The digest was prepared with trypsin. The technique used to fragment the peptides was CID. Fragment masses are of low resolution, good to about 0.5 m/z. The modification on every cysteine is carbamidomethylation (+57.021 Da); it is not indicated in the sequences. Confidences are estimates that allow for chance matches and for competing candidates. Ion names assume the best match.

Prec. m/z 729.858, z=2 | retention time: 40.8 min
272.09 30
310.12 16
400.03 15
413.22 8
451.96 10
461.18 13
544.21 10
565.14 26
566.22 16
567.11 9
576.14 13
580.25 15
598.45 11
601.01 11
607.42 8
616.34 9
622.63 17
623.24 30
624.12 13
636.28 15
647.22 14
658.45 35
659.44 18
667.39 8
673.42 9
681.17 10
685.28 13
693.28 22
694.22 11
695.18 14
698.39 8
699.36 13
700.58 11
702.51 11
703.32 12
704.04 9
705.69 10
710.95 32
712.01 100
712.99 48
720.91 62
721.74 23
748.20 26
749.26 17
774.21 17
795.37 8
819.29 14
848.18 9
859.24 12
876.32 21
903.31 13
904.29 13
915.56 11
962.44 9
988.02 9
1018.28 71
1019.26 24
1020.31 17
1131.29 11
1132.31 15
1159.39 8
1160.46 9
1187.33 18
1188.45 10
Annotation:
272.09: y2
310.12: b3-H2O
400.03: y4
413.22: a4
544.21: y6
623.24: y12(2+)
667.39: b6-H2O
673.42: y13(2+)
685.28: b6
720.91: parent-H2O(2+)
774.21: y8
903.31: y9
1018.28: y10
1019.26: y10 13C
1131.29: y11
1187.33: b12
1188.45: b12 13C
Leading candidate: ITLIDEDDGSGAPR [near certain]
Elemental formula: C60H99N17O25
Share of listed intensity explained: 32%
Order not fixed by the main ion series: G9-S10, G11-A12, P13-R14